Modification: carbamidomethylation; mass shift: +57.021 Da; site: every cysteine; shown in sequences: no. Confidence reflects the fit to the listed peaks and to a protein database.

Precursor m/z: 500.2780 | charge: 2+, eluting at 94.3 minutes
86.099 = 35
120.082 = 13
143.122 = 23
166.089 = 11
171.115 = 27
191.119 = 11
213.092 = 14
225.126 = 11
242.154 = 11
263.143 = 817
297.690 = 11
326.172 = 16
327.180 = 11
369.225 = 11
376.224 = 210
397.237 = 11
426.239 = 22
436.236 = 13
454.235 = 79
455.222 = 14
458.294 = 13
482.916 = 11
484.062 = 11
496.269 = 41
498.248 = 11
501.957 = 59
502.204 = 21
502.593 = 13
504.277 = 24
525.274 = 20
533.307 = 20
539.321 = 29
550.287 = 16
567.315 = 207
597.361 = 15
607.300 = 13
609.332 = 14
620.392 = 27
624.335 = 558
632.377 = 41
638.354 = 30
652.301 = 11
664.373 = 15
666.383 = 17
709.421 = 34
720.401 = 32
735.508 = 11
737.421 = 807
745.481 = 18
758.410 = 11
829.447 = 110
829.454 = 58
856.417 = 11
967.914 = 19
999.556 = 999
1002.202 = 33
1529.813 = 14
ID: VAPDLQLPF
Certainty: 0.99
Other possibilities: none in contention
Calculated monoisotopic mass: 998.5437 Da | Neutral mass: 998.541 Da | Order not fixed by the main ion series: V1-A2, P3-L5
Explained peaks: 86.099 (imm(L/I)), 120.082 (imm(F)), 166.089 (y1), 171.115 (b2), 263.143 (y2), 326.172 (internal PDL), 376.224 (y3), 496.269 (b5), 504.277 (y4), 567.315 (internal PDLQL), 607.300 (b6-NH3), 624.335 (b6), 720.401 (b7-NH3), 737.421 (b7), 829.447 (y7), 999.556 (precursor)

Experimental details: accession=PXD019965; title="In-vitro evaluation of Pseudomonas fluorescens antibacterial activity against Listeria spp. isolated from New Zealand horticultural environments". The sample material stems from Pseudomonas fluorescens. Sample details: material: cells; medium: BHI broth; time: 24 h growth; extract: whole-cell lysate, tryptic digest. The sample was digested using trypsin. The data come from TripleTOF 6600.